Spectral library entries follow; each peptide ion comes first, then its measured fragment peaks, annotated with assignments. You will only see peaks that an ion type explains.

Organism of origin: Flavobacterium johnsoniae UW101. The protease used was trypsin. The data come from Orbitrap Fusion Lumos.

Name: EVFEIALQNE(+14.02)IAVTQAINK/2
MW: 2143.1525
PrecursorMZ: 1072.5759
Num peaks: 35
185.127 15 internal IA
201.122 31 a2
229.117 41 b2
230.112 19 internal TQ
258.107 13 internal NE(+14.02)
261.154 44 y2
277.117 100 internal FE
301.150 25 internal TQA
313.185 10 internal ALQ
314.169 12 internal EIA
358.174 22 b3-H2O
371.191 12 internal NE(+14.02)I
374.238 18 y3
376.185 36 b3
386.165 15 internal QNE(+14.02)
390.201 27 internal FEI
400.217 14 internal AVTQ
442.228 22 internal NE(+14.02)IA
445.275 32 y4
461.237 13 internal FEIA
487.217 23 b4-H2O
499.248 15 internal LQNE(+14.02)
505.227 34 b4
556.306 11 y5-NH3
573.334 14 y5
600.300 11 b5-H2O
618.311 13 b5
674.380 59 y6
689.346 22 b6
773.449 16 y7
844.484 34 y8
957.568 15 y9
1100.625 10 y10
1214.668 23 y11
1342.722 10 y12
P(correct): 90%

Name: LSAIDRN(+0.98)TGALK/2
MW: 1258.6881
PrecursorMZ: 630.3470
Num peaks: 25
129.101 51 y1-H2O
130.085 41 y1-NH3
147.112 66 y1
173.128 17 a2
201.122 17 b2
230.112 14 internal TGA
254.149 19 b3-H2O
260.195 32 y2
489.301 52 y5
530.291 14 y10++
573.806 23 y11++
604.327 10 y6
621.343 13 parent-H2O++
656.368 13 b6
760.426 14 y7
771.395 82 b7
875.451 15 y8
929.462 15 b9
972.503 46 a10
988.536 12 y9
1000.499 100 b10
1059.571 19 y10
1085.587 54 a11
1113.582 50 b11
1146.602 23 y11
P(correct): 99%

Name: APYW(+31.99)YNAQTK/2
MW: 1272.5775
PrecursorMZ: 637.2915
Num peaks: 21
129.101 84 y1-H2O
130.085 30 y1-NH3
136.075 73 imm Y
141.101 55 a2
147.112 55 y1
169.096 55 b2
230.112 16 internal QT
233.127 58 internal PY-CO
248.160 21 y2
261.122 35 internal PY
332.159 23 b3
349.150 17 internal YNA
376.218 16 y3
382.138 17 internal YW(+31.99)
447.253 23 y4
479.190 26 internal PYW(+31.99)
724.359 100 y6
924.418 26 y7-H2O
942.429 31 y7
1087.481 16 y8-H2O
1105.487 22 y8
P(correct): 90%